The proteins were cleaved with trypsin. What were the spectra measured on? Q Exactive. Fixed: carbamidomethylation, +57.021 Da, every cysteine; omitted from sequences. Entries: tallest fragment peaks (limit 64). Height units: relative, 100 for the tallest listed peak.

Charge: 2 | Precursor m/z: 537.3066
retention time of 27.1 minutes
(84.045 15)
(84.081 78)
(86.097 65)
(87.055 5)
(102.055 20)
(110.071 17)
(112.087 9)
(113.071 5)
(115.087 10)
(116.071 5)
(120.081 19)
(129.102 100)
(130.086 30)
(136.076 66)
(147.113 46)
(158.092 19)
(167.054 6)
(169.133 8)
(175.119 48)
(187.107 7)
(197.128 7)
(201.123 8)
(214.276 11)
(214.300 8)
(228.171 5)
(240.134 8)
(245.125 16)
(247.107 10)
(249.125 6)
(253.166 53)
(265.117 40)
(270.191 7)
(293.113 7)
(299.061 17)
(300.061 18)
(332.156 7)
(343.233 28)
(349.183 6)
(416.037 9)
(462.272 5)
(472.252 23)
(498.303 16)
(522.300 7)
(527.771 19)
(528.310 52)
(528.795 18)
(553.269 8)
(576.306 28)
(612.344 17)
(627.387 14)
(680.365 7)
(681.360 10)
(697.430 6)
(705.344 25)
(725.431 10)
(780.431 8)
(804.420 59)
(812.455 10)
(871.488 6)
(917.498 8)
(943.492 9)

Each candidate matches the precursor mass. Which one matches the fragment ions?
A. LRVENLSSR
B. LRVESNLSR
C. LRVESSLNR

Candidate A: LRVENLSSR.

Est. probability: 99%
Marked peaks: 84.05 = immonium E-H2O, 86.10 = immonium L/I, 87.06 = immonium N, 102.06 = immonium E, 112.09 = immonium R-NH3, 158.09 = y1-NH3, 175.12 = y1, 201.12 = int. LS, 245.13 = y2-NH3, 253.17 = b2-NH3, 270.19 = b2, 332.16 = y3-NH3, 349.18 = y3, 462.27 = y4, 472.25 = y8-NH3²⁺, 498.30 = b4, 528.80 = p-NH3²⁺, 576.31 = y5, 612.34 = b5, 697.43 = a6, 705.34 = y6, 725.43 = b6, 804.42 = y7, 812.46 = b7, 943.49 = y8-NH3